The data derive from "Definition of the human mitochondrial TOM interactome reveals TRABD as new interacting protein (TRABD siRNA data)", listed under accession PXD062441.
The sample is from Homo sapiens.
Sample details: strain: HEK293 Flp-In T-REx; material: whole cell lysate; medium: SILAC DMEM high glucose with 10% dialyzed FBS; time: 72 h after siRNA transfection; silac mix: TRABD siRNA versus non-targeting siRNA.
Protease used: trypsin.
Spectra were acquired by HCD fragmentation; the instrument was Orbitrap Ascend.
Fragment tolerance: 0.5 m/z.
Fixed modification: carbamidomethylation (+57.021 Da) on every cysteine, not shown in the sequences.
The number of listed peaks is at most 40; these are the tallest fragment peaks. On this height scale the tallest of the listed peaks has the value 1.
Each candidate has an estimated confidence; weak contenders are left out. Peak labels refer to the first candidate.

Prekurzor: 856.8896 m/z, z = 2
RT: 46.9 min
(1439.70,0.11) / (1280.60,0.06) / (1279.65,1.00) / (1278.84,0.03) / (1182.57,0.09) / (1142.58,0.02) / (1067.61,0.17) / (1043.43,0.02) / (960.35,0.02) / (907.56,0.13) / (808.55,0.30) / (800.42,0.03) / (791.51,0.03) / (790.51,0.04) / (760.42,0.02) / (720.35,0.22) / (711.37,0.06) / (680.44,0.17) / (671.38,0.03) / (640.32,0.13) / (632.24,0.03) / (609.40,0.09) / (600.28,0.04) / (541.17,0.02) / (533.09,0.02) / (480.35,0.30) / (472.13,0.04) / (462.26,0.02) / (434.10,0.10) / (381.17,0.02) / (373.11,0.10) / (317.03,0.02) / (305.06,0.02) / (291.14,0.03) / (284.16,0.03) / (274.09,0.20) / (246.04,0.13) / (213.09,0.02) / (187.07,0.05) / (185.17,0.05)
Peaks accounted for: y1 at 185.17, a2 at 246.04, b2 at 274.09, y2 at 284.16, b3 at 434.10, y4-H2O at 462.26, y4 at 480.35, y5 at 609.40, y11²⁺ at 640.32, y6 at 680.44, y12-H2O²⁺ at 711.37, y12²⁺ at 720.35, y7-H2O at 790.51, y7 at 808.55, y8 at 907.56, y9 at 1067.61, y10 at 1182.57, y11 at 1279.65, y11+i at 1280.60, y12 at 1439.70
Match: SWCPDCVQAEPVVR[Label:13C(6)15N(4)], 0.99
Monoisotopic mass: 1711.7686 Da
Precursor error: -2.3 ppm
Share of listed intensity explained: 85%
Cleavages seen: 11 of 13
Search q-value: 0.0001
Species: Homo sapiens